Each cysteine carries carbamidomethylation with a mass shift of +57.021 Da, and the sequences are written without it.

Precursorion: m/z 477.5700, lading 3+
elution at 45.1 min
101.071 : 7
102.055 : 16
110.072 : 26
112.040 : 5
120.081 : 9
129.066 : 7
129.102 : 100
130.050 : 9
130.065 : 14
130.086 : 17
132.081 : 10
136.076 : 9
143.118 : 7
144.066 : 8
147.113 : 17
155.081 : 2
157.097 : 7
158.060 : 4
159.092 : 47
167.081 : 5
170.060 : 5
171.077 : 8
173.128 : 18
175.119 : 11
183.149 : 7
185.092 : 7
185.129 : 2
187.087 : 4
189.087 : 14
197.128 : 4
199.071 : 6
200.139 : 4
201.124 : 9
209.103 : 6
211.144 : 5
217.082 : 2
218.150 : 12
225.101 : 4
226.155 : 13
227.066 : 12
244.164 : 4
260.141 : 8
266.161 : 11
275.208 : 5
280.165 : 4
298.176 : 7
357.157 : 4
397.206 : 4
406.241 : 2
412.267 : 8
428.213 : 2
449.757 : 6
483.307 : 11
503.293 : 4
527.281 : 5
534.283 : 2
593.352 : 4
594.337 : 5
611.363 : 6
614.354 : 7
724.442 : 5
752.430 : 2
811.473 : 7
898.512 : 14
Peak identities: imm. Q at 101.071; imm. H at 110.072; y1-H2O at 129.102; y1-NH3 at 130.086; y1 at 147.113; imm. W at 159.092; y2 at 275.208; y7++ at 406.241; y3 at 412.267; y8++ at 449.757; y4 at 483.307; y9-NH3++ at 534.283; y5-NH3 at 594.337; y5 at 611.363; y6 at 724.442; y7 at 811.473; y8 at 898.512
Likeliest peptide: [+43.0058]-SDTWSSIQAHKK
Est. probability: 90%
Mods: carbamylation on the N-terminus | Monoisotopic mass: 1429.6950 Da | Precursor error: -4.8 ppm | Cleavages seen: 8 of 11 | Source protein: N(6)-adenosine-methyltransferase catalytic subunit METTL3 (METTL3, Q86U44) | Position in protein: 2-13 | Protein's organism: Homo sapiens | Neutral mass: 1429.688 Da | Residues the ladder does not order: S1-W4

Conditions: Sample source (organism): Homo sapiens. Recorded for this sample: material: peripheral blood mononuclear cells; treatment: untreated control; extract: cytoplasmic proteins; method: LC-MS/MS, Q Exactive. The protease here was trypsin. Tandem mass spectra were obtained by HCD.